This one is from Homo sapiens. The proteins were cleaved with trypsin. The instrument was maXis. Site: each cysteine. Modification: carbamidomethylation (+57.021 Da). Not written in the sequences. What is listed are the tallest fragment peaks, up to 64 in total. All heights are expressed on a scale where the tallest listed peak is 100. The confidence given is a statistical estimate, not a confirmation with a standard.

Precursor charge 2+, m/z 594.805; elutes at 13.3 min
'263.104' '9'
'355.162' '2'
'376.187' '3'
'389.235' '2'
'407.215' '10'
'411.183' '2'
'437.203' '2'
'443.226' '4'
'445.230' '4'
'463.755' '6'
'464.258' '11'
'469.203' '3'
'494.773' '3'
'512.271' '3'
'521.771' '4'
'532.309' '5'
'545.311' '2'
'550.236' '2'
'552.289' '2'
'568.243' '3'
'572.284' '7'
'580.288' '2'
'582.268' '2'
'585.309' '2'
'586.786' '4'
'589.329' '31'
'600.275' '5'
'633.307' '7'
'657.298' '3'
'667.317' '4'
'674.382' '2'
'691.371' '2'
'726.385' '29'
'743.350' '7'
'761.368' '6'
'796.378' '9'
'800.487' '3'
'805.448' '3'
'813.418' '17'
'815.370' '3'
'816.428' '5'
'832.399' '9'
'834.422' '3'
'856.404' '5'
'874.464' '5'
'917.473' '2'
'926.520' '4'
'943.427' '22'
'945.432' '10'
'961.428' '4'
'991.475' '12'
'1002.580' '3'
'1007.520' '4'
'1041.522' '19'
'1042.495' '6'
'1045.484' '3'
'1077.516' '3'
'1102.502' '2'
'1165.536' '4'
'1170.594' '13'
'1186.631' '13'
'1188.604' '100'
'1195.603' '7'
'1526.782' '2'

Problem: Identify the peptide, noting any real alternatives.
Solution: FDLSHGSAQVK
Assignment confidence: very strong, 99%

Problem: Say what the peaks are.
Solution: [(532.309, "y5"), (589.329, "y6"), (726.385, "y7"), (813.418, "y8"), (407.215, "y8++"), (463.755, "y9++"), (1041.522, "y10"), (263.104, "b2"), (376.187, "b3"), (600.275, "b5"), (657.298, "b6"), (815.370, "b8"), (943.427, "b9"), (1042.495, "b10"), (512.271, "y10-H2O++"), (582.268, "b5-H2O"), (572.284, "a5"), (1188.604, "p")]